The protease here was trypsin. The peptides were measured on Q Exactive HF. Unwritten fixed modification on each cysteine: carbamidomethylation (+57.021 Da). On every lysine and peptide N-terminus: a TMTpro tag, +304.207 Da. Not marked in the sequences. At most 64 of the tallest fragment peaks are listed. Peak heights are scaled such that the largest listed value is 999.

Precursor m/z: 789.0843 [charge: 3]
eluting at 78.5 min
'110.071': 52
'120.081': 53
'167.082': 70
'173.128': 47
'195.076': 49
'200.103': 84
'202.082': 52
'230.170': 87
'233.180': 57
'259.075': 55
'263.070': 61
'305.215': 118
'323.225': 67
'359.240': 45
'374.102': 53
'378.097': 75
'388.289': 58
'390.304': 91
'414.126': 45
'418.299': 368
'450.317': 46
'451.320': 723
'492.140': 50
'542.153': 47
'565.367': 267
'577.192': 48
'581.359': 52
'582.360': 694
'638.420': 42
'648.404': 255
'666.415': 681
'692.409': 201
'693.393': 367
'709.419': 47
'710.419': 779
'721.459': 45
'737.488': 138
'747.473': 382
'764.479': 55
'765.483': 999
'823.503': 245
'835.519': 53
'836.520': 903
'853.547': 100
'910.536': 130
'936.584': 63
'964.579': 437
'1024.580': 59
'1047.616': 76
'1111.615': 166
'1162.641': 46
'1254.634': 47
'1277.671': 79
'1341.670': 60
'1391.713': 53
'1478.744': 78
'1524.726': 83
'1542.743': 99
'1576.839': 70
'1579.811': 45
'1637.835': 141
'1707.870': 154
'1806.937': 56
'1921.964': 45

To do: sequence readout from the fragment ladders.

For the precursor at m/z 789.0843 in charge state 3+, the neutral mass is 2364.231 Da.

y-ion series, C-terminus onward, starting at 19.018 (water plus a proton):
y1 451.320: +432.302 = K(+304.21)
y2 582.360: +131.040 = M
y3 710.419: +128.059 = Q
y4 823.503: +113.084 = L/I
y5 910.536: +87.033 = S
y6 1024.580: +114.044 = N
y8 1254.634: +230.054 = maybe D + D
From the end of the y ladder to the whole peptide (MH+): 1110.60 = an unread stretch

Stepping through the b ions from the N-terminus, beginning from a proton (1.007):
b1 418.299: +417.292 = L/I with the terminal +304.21
b2 565.367: +147.068 = F
b3 666.415: +101.048 = T
b4 765.483: +99.068 = V
b5 836.520: +71.037 = A
b6 964.579: +128.059 = Q
b7 1111.615: +147.036 = M(+15.99)
b9 1341.670: +230.055 = maybe D + D
b11 1542.743: +201.073 = possibly N + S (order not shown)

Reading, N- to C-terminus: LFTVAQM[+15.9949]<gap 230.055>NSLQMK (unresolved stretches are given as masses). Read L as L or I.

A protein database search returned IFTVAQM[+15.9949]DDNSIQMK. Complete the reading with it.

230.055: DD, 230.054 by calculation
Total: 2364.231 Da calculated, 2364.231 Da from the precursor.

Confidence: secure, 99%
Ion assignments:
| m/z | ion |
|---|---|
| 451.32 | y_1 |
| 582.36 | y_2 |
| 710.42 | y_3 |
| 823.50 | y_4 |
| 910.54 | y_5 |
| 1024.58 | y_6 |
| 1254.63 | y_8 |
| 418.30 | b_1 |
| 565.37 | b_2 |
| 666.42 | b_3 |
| 765.48 | b_4 |
| 836.52 | b_5 |
| 964.58 | b_6 |
| 1111.62 | b_7 |
| 1341.67 | b_9 |
| 1542.74 | b_11 |
| 692.41 | y_3-18 |
| 693.39 | y_3-17 |
| 648.40 | b_3-18 |
| 747.47 | b_4-18 |
| 1047.62 | b_7-64 |
| 1162.64 | b_8-64 |
| 1277.67 | b_9-64 |
| 1391.71 | b_10-64 |
| 1478.74 | b_11-64 |
| 1524.73 | b_11-18 |
| 390.30 | a_1 |
| 638.42 | a_3 |
| 737.49 | a_4 |
| 936.58 | a_6 |
| 200.10 | internal AQ |
| 202.08 | internal NS |
| 263.07 | internal M[+15.9949]D |
| 378.10 | internal M[+15.9949]DD |
| 492.14 | internal M[+15.9949]DDN |
| 120.08 | imm F |
| 305.22 | tag ion |